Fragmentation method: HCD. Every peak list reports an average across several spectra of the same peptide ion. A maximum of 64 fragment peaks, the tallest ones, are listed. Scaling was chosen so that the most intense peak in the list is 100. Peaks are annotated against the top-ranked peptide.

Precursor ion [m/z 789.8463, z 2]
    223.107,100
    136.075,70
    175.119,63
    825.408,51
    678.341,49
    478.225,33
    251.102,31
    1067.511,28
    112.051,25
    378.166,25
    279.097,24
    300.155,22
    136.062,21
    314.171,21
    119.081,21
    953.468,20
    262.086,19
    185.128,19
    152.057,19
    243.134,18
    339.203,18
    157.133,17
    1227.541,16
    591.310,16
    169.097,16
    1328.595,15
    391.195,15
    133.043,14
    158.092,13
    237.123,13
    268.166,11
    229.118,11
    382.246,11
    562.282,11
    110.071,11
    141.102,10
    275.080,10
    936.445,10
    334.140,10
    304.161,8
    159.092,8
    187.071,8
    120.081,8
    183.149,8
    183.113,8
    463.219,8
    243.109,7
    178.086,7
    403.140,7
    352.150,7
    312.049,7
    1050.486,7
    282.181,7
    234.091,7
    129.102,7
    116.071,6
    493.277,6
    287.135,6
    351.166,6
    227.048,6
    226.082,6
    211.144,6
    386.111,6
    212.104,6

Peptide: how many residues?
A total of 13 residues.

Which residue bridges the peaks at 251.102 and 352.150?
The peaks are 101.048 apart, matching threonine (T) with residue mass 101.048.

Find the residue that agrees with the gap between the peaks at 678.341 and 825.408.
With a residue mass of 147.068, phenylalanine (F) matches the gap of 147.067.

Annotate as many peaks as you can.
y1 at 175.12; y2 at 304.16; y3 at 391.20; y4 at 478.23; y5 at 591.31; y6 at 678.34; y7 at 825.41; y8 at 953.47; y9 at 1067.51; y10 at 1227.54; y11 at 1328.60; b2 at 251.10; b3 at 352.15; y1-NH3 at 158.09; y2-NH3 at 287.14; y8-NH3 at 936.45; y9-NH3 at 1050.49; b3-H2O at 334.14; a2 at 223.11; int. TC[Carbamidomethyl]-CO at 234.09; int. NQ at 243.11; int. TC[Carbamidomethyl] at 262.09; int. C[Carbamidomethyl]N at 275.08; int. C[Carbamidomethyl]NQ at 403.14; imm(F) at 120.08; imm(C(cam)) at 133.04; imm(Y) at 136.08

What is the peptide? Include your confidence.
1. SYTC[Carbamidomethyl]NQFSLSSER (near certain)

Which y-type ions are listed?
y1, y2, y3, y4, y5, y6, y7, y8, y9, y10 and y11.

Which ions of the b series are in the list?
b2 and b3.

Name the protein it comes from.
Lipopolysaccharide heptosyltransferase 2 (waaF, P37692), residues 168 to 180.

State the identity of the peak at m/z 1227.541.
Peak at m/z 1227.541, assigned y10: the last 10 residues (CNQFSLSSER), charge 1+.